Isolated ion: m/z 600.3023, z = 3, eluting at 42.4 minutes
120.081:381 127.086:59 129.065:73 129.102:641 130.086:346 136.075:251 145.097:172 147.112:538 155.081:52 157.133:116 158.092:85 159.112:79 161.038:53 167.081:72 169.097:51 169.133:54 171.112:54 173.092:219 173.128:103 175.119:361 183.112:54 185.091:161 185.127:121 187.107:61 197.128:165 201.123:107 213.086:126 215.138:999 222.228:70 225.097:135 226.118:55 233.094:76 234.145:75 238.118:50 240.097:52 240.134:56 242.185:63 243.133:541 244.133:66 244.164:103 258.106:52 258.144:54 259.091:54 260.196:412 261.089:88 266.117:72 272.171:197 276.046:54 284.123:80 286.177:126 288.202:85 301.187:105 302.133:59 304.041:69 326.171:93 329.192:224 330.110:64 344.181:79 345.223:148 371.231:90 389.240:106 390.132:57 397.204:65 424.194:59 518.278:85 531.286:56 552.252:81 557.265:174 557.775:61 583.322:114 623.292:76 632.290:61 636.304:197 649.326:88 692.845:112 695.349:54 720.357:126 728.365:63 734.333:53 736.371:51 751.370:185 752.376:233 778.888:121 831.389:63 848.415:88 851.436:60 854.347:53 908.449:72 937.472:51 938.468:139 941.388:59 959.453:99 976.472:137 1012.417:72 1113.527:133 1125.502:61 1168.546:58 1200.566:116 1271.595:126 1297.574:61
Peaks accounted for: 147.112: y1 +K, 260.196: y2 +L, 389.240: y3 +E, 518.278: y4 +E, 649.326: y5 +M, 720.357: y6 +A, 848.415: y7 +Q, 976.472: y8 +Q, 1113.527: y9 +H, 557.265: y9^2, 1200.566: y10 +S, 1271.595: y11 +A, 636.304: y11^2, 692.845: y12^2 +I, 728.365: y13^2 +A, 778.888: y14^2 +T, 243.133: b2 +LE, 344.181: b3 +T, 129.102: y1-H2O, 130.086: y1-NH3, 242.185: y2-H2O, 371.231: y3-H2O, 632.290: y5-NH3, 831.389: y7-NH3, 959.453: y8-NH3, 326.171: b3-H2O, 397.204: b4-H2O, 215.138: a2, 284.123: int ETA-H2O, 286.177: int TAI, 302.133: int ETA, 390.132: int MEE, 424.194: int ASHQ
Top candidate: LETAIASHQQAMEELK, 99%
Modifications: none | Molecular formula: C76H127N21O27S | Intensity explained: 48% | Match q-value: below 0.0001 | Organism: Mus musculus | Residues whose order the peaks leave open: L1-E2

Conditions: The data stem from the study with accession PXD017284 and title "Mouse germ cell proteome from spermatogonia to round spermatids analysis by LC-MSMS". Sample: Mus musculus. Recorded for this sample: material: male germ cells; fraction: fraction 1. Protease for the digest: trypsin. Fragmentation by HCD; spectra measured on Q Exactive HF.